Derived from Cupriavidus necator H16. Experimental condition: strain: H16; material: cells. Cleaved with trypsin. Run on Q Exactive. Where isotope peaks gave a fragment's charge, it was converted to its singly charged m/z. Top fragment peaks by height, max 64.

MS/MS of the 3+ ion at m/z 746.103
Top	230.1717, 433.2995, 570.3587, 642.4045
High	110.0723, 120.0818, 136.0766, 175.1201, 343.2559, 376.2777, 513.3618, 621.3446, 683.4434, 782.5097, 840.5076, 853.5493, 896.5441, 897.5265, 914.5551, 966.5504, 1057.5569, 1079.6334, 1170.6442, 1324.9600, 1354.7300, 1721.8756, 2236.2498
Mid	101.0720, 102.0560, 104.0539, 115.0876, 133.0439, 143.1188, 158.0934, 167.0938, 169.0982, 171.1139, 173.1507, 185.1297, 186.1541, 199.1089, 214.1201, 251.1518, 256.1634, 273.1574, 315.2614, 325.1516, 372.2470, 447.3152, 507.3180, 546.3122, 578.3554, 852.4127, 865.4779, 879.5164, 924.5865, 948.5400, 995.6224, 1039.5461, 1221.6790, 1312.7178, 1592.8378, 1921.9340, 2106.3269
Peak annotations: 376.2777 y1 +K(tmt) | 433.2995 y2 +G | 570.3587 y3 +H | 683.4434 y4 +L | 782.5097 y5 +V | 853.5493 y6 +A | 924.5865 y7 +A | 995.6224 y8 +A | 343.2559 b1 +(tmt)-I | 513.3618 b3 +VA | 642.4045 b4 +E | 840.5076 b6 +PT | 897.5265 b7 +G | 1057.5569 b8 +C(cam) | 1170.6442 b9 +L | 1312.7178 b11 +AA | 879.5164 b7-H2O | 1039.5461 b8-H2O | 315.2614 a1 | 143.1188 int VA-CO | 171.1139 int VA | 185.1297 int LA | 199.1089 int PT | 214.1201 int AAA | 251.1518 int LH | 102.0560 imm E | 110.0723 imm H | 133.0439 imm C(cam) | 230.1717 tag ion
Candidate peptides:
- (tmt)-IVAEPTGC(cam)LAAAAVLHGK(tmt) - 99%
Formula: C94[13C]8H172N24[15N]2O27S
Calculated monoisotopic mass: 2235.2815 Da
Cleavages seen: 15 of 17
Protein match: Threo-3-hydroxy-L-aspartate ammonia-lyase (tdcB, Q0K3S3)
Position in protein: 276-293